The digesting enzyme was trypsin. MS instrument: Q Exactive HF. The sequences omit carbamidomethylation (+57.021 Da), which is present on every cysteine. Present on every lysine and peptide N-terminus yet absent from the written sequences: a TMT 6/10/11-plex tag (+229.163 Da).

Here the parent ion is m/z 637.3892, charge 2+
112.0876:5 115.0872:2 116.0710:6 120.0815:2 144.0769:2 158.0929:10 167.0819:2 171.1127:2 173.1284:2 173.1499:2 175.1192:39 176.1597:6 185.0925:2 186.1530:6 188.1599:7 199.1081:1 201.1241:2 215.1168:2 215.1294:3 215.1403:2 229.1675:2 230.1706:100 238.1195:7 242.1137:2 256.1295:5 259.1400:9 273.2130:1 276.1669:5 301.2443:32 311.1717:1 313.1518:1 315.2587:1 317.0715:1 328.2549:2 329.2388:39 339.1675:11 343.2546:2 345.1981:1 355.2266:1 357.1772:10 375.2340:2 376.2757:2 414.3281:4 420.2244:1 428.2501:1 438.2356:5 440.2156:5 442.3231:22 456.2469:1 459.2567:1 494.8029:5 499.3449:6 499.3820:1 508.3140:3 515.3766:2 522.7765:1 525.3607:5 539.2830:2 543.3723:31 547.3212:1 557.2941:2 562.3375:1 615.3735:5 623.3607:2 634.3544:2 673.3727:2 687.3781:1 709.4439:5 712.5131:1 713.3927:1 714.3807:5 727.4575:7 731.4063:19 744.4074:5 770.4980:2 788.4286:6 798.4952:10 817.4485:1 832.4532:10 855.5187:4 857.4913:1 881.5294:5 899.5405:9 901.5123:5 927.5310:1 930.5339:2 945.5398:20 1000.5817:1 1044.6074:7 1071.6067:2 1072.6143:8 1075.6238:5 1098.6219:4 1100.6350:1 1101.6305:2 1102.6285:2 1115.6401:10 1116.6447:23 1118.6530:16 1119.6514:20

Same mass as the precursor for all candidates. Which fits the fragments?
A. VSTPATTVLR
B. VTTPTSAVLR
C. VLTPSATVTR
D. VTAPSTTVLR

Answer: C
Matched fragment ions of the b and y series: 3 for A, 3 for B, 14 for C and 3 for D.

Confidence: 99%
Assigned peaks:
175.1192 y1+
276.1669 y2+
375.2340 y3+
547.3212 y5+
634.3544 y6+
731.4063 y7+
832.4532 y8+
945.5398 y9+
329.2388 b1+
442.3231 b2+
543.3723 b3+
727.4575 b5+
798.4952 b6+
899.5405 b7+
158.0929 y1-NH3+
259.1400 y2-NH3+
459.2567 y4-NH3+
713.3927 y7-H2O+
714.3807 y7-NH3+
927.5310 y9-H2O+
525.3607 b3-H2O+
709.4439 b5-H2O+
881.5294 b7-H2O+
301.2443 a1+
414.3281 a2+
515.3766 a3+
770.4980 a6+
167.0819 int. PS-H2O
171.1127 int. TP-CO
173.1284 int. TV-CO
185.0925 int. PS
199.1081 int. TP
201.1241 int. TV
215.1403 int. LT
238.1195 int. PSA-H2O
256.1295 int. PSA
357.1772 int. TPSA
456.2469 int. PSATV
557.2941 int. PSATVT
112.0876 imm(R-NH3)
230.1706 tag ion